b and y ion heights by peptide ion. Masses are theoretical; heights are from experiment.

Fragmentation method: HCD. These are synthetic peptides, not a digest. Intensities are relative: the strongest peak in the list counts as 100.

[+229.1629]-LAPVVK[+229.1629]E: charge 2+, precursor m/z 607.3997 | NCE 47
343.254  100.0 (b1)
414.291  70.0 (b2)
505.318  40.0 (y2)
511.344  12.0 (b3)
604.387  34.0 (y3)
610.413  22.0 (b4)
703.455  9.0 (y4)
709.481  10.0 (b5)
800.508  40.0 (y5)
871.545  12.0 (y6)

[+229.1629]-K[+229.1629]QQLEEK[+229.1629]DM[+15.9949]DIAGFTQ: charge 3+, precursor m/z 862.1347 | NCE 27
147.076  57.1 (y1)
248.124  100.0 (y2)
294.218  2.6 (b1 2+)
358.247  2.6 (b2 2+)
395.193  10.4 (y3)
422.276  13.0 (b3 2+)
452.214  5.2 (y4)
478.818  10.4 (b4 2+)
523.251  14.3 (y5)
543.340  19.5 (b5 2+)
587.428  3.9 (b1)
607.861  13.0 (b6 2+)
636.335  9.1 (y6)
786.490  22.1 (b7 2+)
844.003  55.8 (b8 2+)
898.398  6.5 (y8)
917.521  7.8 (b9 2+)
975.034  46.8 (b10 2+)
1031.577  37.7 (b11 2+)
1067.095  35.1 (b12 2+)
1095.606  31.2 (b13 2+)
1169.140  62.3 (b14 2+)
1219.664  26.0 (b15 2+)

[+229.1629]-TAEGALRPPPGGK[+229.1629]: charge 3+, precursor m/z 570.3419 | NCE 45
294.189  32.0 (y4 2+)
331.218  25.0 (b1)
342.716  37.0 (y5 2+)
376.276  12.0 (y1)
391.242  8.0 (y6 2+)
402.255  19.0 (b2)
464.774  12.0 (b7 2+)
469.293  2.0 (y7 2+)
490.319  33.0 (y3)
513.301  4.0 (b8 2+)
531.298  31.0 (b3)
561.353  1.0 (y9 2+)
587.371  100.0 (y4)
588.319  43.0 (b4)
589.864  10.0 (y10 2+)
610.353  1.0 (b10 2+)
654.385  4.0 (y11 2+)
659.356  85.0 (b5)
684.424  84.0 (y5)
689.904  6.0 (y12 2+)
772.440  27.0 (b6)
781.477  40.0 (y6)
928.541  3.0 (b7)
1025.594  2.0 (b8)
1307.763  2.0 (y11)

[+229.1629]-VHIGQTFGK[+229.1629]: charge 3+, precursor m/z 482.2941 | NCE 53
233.652  9.0 (b2 2+)
318.705  2.0 (b4 2+)
329.239  100.0 (b1)
376.276  9.0 (y1)
433.297  31.0 (y2)
466.298  64.0 (b2)
579.382  3.0 (b3)
580.366  6.0 (y3)
636.403  2.0 (b4)
681.413  1.0 (y4)

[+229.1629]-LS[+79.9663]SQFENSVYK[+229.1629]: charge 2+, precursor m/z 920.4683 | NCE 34
343.254  70.0 (b1)
376.276  94.0 (y1)
510.253  6.0 (b2)
539.339  100.0 (y2)
638.407  24.0 (y3)
725.440  28.0 (y4)
839.482  35.0 (y5)
968.525  18.0 (y6)
1001.454  4.0 (b6)
1115.593  22.0 (y7)
1243.652  6.0 (y8)
1330.684  17.0 (y9)

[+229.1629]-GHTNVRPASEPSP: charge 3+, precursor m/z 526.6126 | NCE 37
116.071  65.0 (y1)
203.103  6.0 (y2)
287.192  3.0 (b1)
300.155  5.0 (y3)
424.251  5.0 (b2)
447.759  10.0 (b6 2+)
531.804  4.0 (b8 2+)
575.320  11.0 (b9 2+)
639.341  6.0 (b4)
639.841  100.0 (b10 2+)
688.368  14.0 (b11 2+)
731.884  38.0 (b12 2+)

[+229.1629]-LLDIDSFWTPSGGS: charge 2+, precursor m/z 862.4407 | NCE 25
307.125  3.0 (y4)
343.254  1.0 (b1)
404.178  100.0 (y5)
456.338  1.0 (b2)
505.225  26.0 (y6)
571.365  3.0 (b3)
684.449  3.0 (b4)
691.305  3.0 (y7)
799.476  7.0 (b5)
886.508  6.0 (b6)
1033.577  16.0 (b7)
1219.656  15.0 (b8)
1320.704  33.0 (b9)

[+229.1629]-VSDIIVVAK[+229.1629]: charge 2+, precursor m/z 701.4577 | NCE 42
329.239  23.0 (b1)
376.276  30.0 (y1)
416.271  8.0 (b2)
447.313  33.0 (y2)
531.298  100.0 (b3)
546.381  28.0 (y3)
644.382  46.0 (b4)
645.450  24.0 (y4)
757.466  46.0 (b5)
758.534  14.0 (y5)
856.534  33.0 (b6)
871.618  10.0 (y6)
955.603  12.0 (b7)
986.645  2.0 (y7)
1026.640  4.0 (b8)
1073.677  8.0 (y8)